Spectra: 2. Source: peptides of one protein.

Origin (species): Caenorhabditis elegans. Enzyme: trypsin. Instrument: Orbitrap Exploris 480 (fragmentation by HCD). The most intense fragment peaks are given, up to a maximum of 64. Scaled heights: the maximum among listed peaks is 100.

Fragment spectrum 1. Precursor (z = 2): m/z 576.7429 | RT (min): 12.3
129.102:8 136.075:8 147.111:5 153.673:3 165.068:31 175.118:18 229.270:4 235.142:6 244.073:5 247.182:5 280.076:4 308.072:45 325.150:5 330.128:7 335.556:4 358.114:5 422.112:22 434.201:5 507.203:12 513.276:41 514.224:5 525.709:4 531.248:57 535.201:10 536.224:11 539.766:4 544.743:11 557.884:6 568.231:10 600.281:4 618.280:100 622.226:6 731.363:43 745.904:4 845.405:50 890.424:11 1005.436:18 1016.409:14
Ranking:
1. M[+15.9949]C[+57.0215]NISPSGDR [high]
Fragment ions: 175.118 y(1); 244.073 b(2)-CH4SO; 280.076 a(2); 308.072 b(2); 358.114 b(3)-CH4SO; 422.112 b(3); 434.201 y(4); 507.203 a(4); 514.224 y(5)-NH3; 531.248 y(5); 535.201 b(4); 544.743 prec-CH4SO^2+; 568.231 prec-NH3^2+; 618.280 y(6); 622.226 b(5); 731.363 y(7); 845.405 y(8); 1005.436 y(9)

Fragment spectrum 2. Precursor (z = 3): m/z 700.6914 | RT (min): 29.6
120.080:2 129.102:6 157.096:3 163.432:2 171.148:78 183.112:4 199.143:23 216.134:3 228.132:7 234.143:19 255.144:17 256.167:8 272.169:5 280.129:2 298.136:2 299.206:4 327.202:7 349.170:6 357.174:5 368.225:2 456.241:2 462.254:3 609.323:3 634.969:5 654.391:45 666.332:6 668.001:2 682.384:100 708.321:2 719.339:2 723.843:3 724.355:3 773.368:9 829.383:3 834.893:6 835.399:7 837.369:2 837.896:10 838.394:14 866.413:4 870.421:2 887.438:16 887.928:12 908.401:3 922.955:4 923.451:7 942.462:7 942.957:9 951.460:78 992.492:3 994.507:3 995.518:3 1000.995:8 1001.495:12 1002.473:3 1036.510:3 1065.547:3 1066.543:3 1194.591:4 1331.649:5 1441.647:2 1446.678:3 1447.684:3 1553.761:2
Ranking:
1. VVGAVEVDHEAKEQFIDSK [high]
Fragment ions: 120.080 immonium F; 129.102 y(1)-H2O; 157.096 int. VG; 171.148 a(2); 199.143 b(2); 216.134 y(2)-H2O; 228.132 int. VGA; 234.143 y(2); 256.167 b(3); 299.206 a(4); 327.202 b(4); 349.170 y(3); 357.174 int. GAVE; 462.254 y(4); 609.323 y(5); 666.332 y(11)^2+; 723.843 y(12)^2+; 773.368 y(13)^2+; 829.383 y(14)-NH3^2+; 837.896 y(14)^2+; 838.394 y(14)^2+ 13C; 866.413 y(7); 887.438 y(15)^2+; 922.955 y(16)^2+; 923.451 y(16)^2+ 13C; 942.462 y(17)-H2O^2+; 942.957 y(17)-NH3^2+; 951.460 y(17)^2+; 992.492 y(18)-NH3^2+; 994.507 y(8); 995.518 y(8) 13C; 1000.995 y(18)^2+; 1001.495 y(18)^2+ 13C; 1065.547 y(9); 1066.543 y(9) 13C; 1194.591 y(10); 1331.649 y(11); 1446.678 y(12); 1447.684 y(12) 13C

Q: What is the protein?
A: Domain of unknown function DB domain-containing protein (CELE_Y65B4BM.3, H1ZUX7).

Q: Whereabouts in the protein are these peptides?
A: VVGAVEVDHEAKEQFIDSK (89-107), MCNISPSGDR (240-249).

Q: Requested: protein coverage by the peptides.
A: They account for 29 of the protein's 279 residues (10%).